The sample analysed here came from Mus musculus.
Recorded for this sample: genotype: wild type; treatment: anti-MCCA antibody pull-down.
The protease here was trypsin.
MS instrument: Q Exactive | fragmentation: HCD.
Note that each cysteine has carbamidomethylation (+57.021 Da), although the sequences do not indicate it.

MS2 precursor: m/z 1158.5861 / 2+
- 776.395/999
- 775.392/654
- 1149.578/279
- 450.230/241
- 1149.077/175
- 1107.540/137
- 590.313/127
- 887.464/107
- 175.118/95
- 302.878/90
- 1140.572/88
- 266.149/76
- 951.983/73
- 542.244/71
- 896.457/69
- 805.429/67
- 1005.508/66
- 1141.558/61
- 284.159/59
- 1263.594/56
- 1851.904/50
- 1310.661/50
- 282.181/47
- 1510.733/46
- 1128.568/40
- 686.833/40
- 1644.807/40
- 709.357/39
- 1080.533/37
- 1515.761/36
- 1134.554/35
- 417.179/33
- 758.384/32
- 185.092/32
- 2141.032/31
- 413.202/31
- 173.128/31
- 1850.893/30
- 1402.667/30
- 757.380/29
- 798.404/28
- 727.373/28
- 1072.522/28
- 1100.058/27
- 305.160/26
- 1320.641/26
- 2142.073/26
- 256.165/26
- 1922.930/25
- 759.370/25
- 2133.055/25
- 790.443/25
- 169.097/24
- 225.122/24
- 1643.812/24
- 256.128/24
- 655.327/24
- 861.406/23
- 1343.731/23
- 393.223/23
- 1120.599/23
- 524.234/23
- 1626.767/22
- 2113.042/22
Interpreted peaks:
- y1, 175.118
- LAA internal, 256.165
- y2-NH3, 305.160
- y3, 393.223
- y13-NH3^2, 758.384
- y7, 805.429
- b14-H2O^2, 861.406
- y15^2, 887.464
- y16^2, 951.983
- y9, 1005.508
- y18^2, 1080.533
- y10, 1134.554
- parent-H2O^2, 1149.578
- y11, 1263.594
- y12-NH3, 1402.667
- y13-NH3, 1515.761
- y14-NH3, 1643.812
- y14-NH3 iso1, 1644.807
Putative IDs:
- [+43.0058]-LQEEIQLREEAENNLAAFR (confidence 90%)
Mods: carbamylation on the N-terminus
Mass error: +3.0 ppm
Intensity explained: 22%
Organism: Mus musculus
Precursor neutral mass: 2315.158 Da
Order not fixed by the main ion series: Q2-E3, I5-R8, A11-E12, N13-A16, A17-F18